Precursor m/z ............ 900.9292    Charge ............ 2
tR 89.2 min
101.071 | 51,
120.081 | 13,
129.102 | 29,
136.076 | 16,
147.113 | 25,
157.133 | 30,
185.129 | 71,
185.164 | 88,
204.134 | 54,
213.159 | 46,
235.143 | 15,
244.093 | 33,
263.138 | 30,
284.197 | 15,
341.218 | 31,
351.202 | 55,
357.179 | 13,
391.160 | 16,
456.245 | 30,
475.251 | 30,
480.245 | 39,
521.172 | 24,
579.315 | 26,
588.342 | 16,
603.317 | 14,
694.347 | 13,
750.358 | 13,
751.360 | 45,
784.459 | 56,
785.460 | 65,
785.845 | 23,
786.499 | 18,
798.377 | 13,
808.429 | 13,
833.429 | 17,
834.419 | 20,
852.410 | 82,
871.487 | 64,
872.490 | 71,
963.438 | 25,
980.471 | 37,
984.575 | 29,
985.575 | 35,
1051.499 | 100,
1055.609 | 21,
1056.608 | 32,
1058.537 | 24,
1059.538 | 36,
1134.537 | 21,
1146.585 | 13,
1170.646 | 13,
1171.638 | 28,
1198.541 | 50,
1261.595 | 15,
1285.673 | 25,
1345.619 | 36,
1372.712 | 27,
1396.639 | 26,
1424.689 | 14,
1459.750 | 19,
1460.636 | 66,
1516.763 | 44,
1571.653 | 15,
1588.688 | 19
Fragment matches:
101.071 Q immonium
120.081 F immonium
129.102 y1-H2O
147.113 y1
185.164 a2
204.134 y2
213.159 b2
244.093 internal QD
341.218 b3
351.202 y3
357.179 internal IQD
391.160 internal QDF
456.245 b4
480.245 y4
579.315 y5
603.317 b5
694.347 y6
750.358 b6
751.360 y7
785.845 y14-H2O++
852.410 y8
963.438 y9-NH3
980.471 y9
1051.499 y10
1134.537 y11-CH4SO
1198.541 y11
1345.619 y12
1396.639 y13-CH4SO
1460.636 y13
1571.653 y14-NH3
1588.688 y14
Putative peptide: VIQDFM[+15.9949]AQTGDVEFGK - 99%
Formula: C79H121N19O27S | Mass error: +2.1 ppm | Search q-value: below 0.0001 | Residues whose order the peaks leave open: V1-I2
Another precursor seems to contribute: ALVGSSNDALSPVIEQAK, charge 2, m/z 899.98; its peaks: b2 185.129, b3 284.197, y4 475.251, y7 784.459, y8 871.487, y9 984.575, y10 1055.609

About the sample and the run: For digestion, trypsin was used. How were the spectra acquired? On Orbitrap Exploris 480, using HCD.